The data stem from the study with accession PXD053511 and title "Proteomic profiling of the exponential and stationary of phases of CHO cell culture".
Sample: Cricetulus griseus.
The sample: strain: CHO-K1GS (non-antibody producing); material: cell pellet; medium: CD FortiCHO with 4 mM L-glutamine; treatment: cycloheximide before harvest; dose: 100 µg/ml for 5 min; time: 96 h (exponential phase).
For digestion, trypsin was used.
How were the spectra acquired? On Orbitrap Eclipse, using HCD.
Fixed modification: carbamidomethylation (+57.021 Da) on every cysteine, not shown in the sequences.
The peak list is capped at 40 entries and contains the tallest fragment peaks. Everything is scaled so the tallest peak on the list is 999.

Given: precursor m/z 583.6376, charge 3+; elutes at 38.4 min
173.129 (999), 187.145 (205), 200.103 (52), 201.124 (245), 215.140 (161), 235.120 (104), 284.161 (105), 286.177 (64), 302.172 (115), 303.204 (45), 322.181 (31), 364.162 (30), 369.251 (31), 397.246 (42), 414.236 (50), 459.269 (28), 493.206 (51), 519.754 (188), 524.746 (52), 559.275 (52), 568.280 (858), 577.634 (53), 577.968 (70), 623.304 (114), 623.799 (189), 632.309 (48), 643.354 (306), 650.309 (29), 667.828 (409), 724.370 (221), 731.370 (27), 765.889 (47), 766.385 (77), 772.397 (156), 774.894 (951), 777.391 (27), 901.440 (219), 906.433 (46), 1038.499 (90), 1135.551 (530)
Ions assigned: 173.129 -> a2, 187.145 -> int. IT-CO, 200.103 -> int. AQ, 201.124 -> b2, 215.140 -> int. IT, 235.120 -> int. PH, 284.161 -> b3-H2O, 286.177 -> int. TLA, 302.172 -> b3, 322.181 -> y7²⁺, 364.162 -> int. PHE, 397.246 -> b4-H2O, 414.236 -> int. TLAQ, 459.269 -> y5, 493.206 -> int. PHEE, 519.754 -> y10²⁺, 559.275 -> y11-H2O²⁺, 568.280 -> y11²⁺, 577.634 -> parent-H2O³⁺, 577.968 -> parent-H2O³⁺ iso1, 623.304 -> y12-H2O²⁺, 623.799 -> y12-NH3²⁺, 632.309 -> y12²⁺, 643.354 -> y7, 667.828 -> y13²⁺, 724.370 -> y14²⁺, 765.889 -> y15-H2O²⁺, 766.385 -> y15-NH3²⁺, 772.397 -> y8, 774.894 -> y15²⁺, 901.440 -> y9, 1038.499 -> y10, 1135.551 -> y11
Candidate: SITLAQPHEEPSGAVGR, high, 99%
Mods: none
Molecular formula: C74H121N23O26
Precursor error: +3.2 ppm
Share of listed intensity explained: 96%
Backbone bonds with an ion: 10 of 16
Measured neutral mass: 1747.891 Da
Stretches of unproven order: S1-I2, P11-S12, G13-R17